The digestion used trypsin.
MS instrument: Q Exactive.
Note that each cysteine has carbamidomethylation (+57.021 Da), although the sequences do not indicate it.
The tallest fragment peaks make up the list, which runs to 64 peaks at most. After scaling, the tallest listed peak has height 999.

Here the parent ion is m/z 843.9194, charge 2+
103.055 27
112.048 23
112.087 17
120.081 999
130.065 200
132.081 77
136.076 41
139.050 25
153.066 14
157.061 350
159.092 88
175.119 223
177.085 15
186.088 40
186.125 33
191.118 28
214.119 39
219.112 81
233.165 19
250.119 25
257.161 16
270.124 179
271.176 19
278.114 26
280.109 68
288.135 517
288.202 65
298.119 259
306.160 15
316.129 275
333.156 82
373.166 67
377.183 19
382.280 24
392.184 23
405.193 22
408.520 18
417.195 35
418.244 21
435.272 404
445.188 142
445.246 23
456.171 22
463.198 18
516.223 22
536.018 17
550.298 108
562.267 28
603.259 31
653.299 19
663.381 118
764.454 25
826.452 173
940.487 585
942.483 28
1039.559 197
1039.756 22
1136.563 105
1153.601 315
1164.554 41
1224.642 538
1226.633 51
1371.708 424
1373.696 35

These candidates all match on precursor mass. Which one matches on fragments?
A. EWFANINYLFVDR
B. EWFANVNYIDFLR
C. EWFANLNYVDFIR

Option B.

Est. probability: 99%
Peaks accounted for:
112.09,immonium R-NH3
120.08,immonium F
136.08,immonium Y
159.09,immonium W
175.12,y1
186.09,AN internal
186.13,NV-CO internal
191.12,FA-CO internal
214.12,NV internal
219.11,FA internal
250.12,NY-CO internal
271.18,y2-NH3
278.11,NY internal
288.14,a2
288.20,y2
298.12,b2-H2O
316.13,b2
333.16,FAN internal
377.18,VNY internal
392.18,YID internal
405.19,WFA internal
418.24,y3-NH3
435.27,y3
445.19,b3-H2O
463.20,b3
516.22,b4-H2O
550.30,y4
663.38,y5
826.45,y6
940.49,y7
1039.56,y8
1153.60,y9
1224.64,y10
1371.71,y11